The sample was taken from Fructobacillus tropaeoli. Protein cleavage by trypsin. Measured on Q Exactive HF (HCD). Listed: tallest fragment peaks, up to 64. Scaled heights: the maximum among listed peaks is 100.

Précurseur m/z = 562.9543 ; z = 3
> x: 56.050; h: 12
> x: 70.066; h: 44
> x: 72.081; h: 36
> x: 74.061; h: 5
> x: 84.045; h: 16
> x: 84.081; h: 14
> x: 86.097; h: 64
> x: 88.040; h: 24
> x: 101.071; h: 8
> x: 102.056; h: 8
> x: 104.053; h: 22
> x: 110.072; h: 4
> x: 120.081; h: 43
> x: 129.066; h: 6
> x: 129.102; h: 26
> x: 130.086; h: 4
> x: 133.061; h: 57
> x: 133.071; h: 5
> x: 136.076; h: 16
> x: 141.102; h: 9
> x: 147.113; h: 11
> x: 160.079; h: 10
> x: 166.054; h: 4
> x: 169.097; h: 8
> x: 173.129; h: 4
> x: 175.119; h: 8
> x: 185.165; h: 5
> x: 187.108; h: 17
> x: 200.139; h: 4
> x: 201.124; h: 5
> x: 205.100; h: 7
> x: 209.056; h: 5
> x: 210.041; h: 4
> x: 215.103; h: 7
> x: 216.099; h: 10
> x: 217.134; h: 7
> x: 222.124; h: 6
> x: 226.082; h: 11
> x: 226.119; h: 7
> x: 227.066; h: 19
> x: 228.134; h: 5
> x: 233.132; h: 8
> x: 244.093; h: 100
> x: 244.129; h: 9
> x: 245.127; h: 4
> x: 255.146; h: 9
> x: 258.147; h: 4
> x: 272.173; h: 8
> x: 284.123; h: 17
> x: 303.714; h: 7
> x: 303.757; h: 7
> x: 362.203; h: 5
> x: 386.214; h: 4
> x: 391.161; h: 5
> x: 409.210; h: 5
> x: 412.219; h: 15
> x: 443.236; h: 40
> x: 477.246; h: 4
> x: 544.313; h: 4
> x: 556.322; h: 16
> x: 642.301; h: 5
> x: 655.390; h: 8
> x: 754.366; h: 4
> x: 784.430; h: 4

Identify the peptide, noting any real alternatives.
#1 DQFPADKTEVIGNPR, secure, 99%

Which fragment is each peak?
Imm-P 70.066
Imm-V 72.081
Imm-T 74.061
Imm-E-H2O 84.045
Imm-K-NH3 84.081
Imm-L/I 86.097
a1 88.040
Imm-Q 101.071
Imm-E 102.056
Imm-F 120.081
internal PA-CO 141.102
internal PA 169.097
y1 175.119
a2 216.099
internal FP-CO 217.134
y4^2 222.124
b2-H2O 226.082
b2-NH3 227.066
b2 244.093
internal DK 244.129
internal FP 245.127
y2-NH3 255.146
y2 272.173
internal PAD 284.123
y3 386.214
b3 391.161
internal PADK 412.219
y4 443.236
y5 556.322
y6 655.390
y7 784.430

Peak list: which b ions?
b2 and b3.